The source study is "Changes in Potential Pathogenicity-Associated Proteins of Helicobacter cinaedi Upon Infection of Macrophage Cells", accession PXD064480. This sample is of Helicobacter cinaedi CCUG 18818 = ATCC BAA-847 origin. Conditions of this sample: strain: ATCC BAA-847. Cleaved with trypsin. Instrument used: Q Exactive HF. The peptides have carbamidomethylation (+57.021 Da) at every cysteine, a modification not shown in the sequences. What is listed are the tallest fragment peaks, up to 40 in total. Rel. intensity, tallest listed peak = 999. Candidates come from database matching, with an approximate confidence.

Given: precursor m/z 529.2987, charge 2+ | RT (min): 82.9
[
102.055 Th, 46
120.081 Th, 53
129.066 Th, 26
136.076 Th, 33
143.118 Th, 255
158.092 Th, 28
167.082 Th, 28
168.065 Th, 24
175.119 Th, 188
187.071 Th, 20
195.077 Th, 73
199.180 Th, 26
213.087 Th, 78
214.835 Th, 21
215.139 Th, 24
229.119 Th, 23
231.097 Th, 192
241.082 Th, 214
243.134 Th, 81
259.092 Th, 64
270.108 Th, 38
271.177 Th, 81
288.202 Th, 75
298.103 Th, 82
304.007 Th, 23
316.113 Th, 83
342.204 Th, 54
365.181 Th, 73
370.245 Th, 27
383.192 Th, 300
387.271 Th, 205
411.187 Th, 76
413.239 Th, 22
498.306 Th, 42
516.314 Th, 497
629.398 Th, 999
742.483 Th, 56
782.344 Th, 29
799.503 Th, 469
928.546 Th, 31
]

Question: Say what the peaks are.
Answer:
y1 +R	175.119
y2 +I	288.202
y3 +V	387.271
y4 +E	516.314
y5 +I	629.398
y6 +I	742.483
y7 +G	799.503
y8 +E	928.546
b2 +EE	259.092
b3 +G	316.113
y1-NH3	158.092
y2-NH3	271.177
y3-NH3	370.245
y4-H2O	498.306
b2-H2O	241.082
b3-H2O	298.103
b4-H2O	411.187
a1	102.055
a2	231.097
internal EG	187.071
internal IE-CO	215.139
internal EV	229.119
internal IE	243.134
internal IEV	342.204
internal EGII	413.239

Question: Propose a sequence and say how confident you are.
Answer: EEGIIEVIR
Certainty: 99%

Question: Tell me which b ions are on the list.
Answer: b2 and b3.

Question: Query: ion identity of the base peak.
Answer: That's y5 at m/z 629.398, in other words the last 5 residues (IEVIR), charge 1+.